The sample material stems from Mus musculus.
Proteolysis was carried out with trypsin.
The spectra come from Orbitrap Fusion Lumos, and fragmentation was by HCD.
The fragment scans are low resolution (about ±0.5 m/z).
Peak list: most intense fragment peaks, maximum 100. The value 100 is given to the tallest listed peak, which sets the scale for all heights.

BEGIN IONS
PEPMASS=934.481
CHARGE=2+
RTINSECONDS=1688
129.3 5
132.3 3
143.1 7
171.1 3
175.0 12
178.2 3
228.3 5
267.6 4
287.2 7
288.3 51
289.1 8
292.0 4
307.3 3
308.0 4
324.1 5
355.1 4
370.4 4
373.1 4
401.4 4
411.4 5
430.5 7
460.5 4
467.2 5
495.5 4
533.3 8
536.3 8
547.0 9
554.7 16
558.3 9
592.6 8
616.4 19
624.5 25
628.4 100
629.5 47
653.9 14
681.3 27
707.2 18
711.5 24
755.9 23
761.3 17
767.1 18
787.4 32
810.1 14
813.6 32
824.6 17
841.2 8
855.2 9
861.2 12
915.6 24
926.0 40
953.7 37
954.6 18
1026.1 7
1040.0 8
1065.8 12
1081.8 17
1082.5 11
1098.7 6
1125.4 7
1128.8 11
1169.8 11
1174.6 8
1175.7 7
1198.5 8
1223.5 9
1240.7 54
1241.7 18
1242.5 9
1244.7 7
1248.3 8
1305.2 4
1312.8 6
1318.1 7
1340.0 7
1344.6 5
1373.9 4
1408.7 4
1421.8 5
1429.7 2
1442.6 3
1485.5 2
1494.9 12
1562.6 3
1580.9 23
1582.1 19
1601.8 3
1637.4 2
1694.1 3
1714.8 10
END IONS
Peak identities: y2 +IR (288.3), y5 +PKD (628.4), y8 +PLD (953.7), y9 +K (1081.8), y10 +Y (1244.7), y11 +E (1373.9), y12++ +H (755.9), y13++ +D (813.6), b5 (624.5), b6 +Y (787.4), b7 +K (915.6), b10 +PLD (1240.7), b13 +PKD (1580.9), b14 +I (1694.1), prec-H2O++ (926.0), y5 iso1 (629.5), y8 iso1 (954.6), b10 iso1 (1241.7)
Match: LEDHEYKPLDPKDIR - very high
Theoretical neutral mass: 1866.9476 Da | Explained intensity: 49% | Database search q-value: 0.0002 | Species: Mus musculus | Precursor neutral mass: 1866.947 Da | Order taken from the database: L1-E2, P8-D10, P11-D13